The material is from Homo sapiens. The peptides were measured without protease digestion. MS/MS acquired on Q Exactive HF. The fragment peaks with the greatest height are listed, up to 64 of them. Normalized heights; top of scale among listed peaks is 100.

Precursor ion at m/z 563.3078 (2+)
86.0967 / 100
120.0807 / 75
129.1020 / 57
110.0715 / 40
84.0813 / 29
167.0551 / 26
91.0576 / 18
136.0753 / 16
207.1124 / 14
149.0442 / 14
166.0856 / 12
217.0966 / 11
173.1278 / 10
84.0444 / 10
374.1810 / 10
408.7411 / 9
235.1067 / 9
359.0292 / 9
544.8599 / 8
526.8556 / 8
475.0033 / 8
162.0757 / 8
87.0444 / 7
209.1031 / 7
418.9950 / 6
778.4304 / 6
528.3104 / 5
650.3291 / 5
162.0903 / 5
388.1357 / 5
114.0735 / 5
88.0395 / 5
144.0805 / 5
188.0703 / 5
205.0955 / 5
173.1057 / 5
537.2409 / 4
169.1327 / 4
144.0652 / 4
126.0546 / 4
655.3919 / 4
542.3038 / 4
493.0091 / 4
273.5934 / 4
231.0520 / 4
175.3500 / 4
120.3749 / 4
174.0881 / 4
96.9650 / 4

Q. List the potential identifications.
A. FSLKLYHAF, 99%

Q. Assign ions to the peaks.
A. y1 at 166.09 | y3 at 374.18 | y4 at 537.24 | y5 at 650.33 | y6 at 778.43 | b2 at 235.11 | b2-H2O at 217.10 | a2 at 207.11 | int. HA at 209.10 | int. KLYH at 542.30 | Imm-K-NH3 at 84.08 | Imm-L/I at 86.10 | Imm-H at 110.07 | Imm-F at 120.08 | Imm-Y at 136.08

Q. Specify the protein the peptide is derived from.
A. Plasma protease C1 inhibitor (SERPING1, P05155), residues 149 to 157.